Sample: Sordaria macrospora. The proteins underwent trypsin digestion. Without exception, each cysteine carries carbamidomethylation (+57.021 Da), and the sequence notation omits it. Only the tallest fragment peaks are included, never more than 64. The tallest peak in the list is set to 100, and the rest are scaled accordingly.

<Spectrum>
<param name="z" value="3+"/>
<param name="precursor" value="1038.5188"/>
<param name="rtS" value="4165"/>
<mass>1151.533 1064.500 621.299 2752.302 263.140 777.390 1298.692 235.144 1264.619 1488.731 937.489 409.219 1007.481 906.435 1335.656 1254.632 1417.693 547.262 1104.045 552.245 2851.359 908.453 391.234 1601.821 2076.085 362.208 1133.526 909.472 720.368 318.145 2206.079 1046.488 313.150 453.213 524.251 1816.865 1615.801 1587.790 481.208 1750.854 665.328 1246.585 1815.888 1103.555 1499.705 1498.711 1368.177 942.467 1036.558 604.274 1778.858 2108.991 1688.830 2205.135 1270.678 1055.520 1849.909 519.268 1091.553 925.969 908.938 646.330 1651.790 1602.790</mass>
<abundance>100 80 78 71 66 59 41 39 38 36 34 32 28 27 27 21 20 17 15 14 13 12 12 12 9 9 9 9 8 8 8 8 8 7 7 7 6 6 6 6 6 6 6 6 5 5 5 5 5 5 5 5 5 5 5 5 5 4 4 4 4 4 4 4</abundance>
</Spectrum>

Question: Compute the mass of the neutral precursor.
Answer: 3112.535 Da, found by subtracting 1.00728 from the m/z and multiplying the difference by 3.

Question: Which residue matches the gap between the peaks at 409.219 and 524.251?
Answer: The peaks are 115.032 apart, matching aspartate (D) with residue mass 115.027.

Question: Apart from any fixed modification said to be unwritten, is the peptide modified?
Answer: No, none.

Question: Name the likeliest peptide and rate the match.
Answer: YVVPTNPHPPPVPGYYALSGTEGVPDAYR, 99%

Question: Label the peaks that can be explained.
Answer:
235.144	a2
263.140	b2
313.150	int PTN
318.145	int PGY
362.208	b3
391.234	int PPPV
409.219	y3
481.208	int PGYY
524.251	y4
547.262	int PTNPH
552.245	int PGYYA
604.274	y5-NH3
621.299	y5
665.328	int PGYYAL
720.368	y6
777.390	y7
906.435	y8
908.453	b8
1007.481	y9
1046.488	y10-H2O
1064.500	y10
1103.555	y21 2+
1133.526	y11-H2O
1151.533	y11
1264.619	y12
1298.692	b12
1335.656	y13
1368.177	y26-NH3 2+
1417.693	y27-NH3 2+
1498.711	y14
1499.705	y14 iso1
1849.909	b17
2206.079	y21
2752.302	y26

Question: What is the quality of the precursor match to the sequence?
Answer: Calc. m/z 1038.5171, error +1.6 ppm.